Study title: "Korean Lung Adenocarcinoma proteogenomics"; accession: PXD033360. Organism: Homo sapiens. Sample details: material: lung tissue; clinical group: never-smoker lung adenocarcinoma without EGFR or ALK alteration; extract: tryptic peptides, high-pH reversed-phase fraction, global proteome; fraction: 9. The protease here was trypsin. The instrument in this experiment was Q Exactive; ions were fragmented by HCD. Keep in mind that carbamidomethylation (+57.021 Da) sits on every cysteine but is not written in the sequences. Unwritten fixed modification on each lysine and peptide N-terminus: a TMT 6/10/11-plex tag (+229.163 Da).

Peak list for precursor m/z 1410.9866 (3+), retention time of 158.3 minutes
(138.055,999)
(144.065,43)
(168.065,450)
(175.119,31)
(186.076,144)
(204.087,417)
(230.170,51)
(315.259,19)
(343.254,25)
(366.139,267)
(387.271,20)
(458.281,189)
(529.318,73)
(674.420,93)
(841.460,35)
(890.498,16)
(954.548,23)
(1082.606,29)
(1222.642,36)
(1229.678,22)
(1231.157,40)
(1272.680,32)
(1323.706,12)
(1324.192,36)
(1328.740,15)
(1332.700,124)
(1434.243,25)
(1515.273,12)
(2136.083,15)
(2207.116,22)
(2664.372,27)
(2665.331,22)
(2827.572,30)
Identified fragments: 138.06 (HexNAc fragment), 144.07 (HexNAc fragment), 168.07 (HexNAc-2H2O), 175.12 (y1+), 186.08 (HexNAc-H2O), 204.09 (HexNAc), 230.17 (intact tag), 315.26 (a1+), 343.25 (b1+), 366.14 (HexHexNAc), 387.27 (y3+), 458.28 (b2+), 529.32 (b3+), 674.42 (y6+), 841.46 (b6+), 890.50 (y8+), 954.55 (b7+), 1082.61 (b8+), 1229.68 (b9+), 1231.16 (Y0++), 1328.74 (b10+), 1332.70 (Y1++), 1434.24 (Y2++), 1515.27 (Y3++), 2664.37 (Y1+)
What it could be:
* LDAPTNLQFVNETDSTVLVR with an N-glycan of about 1769 Da, composition not settled, taking the precursor as the M+1 isotope peak (probable)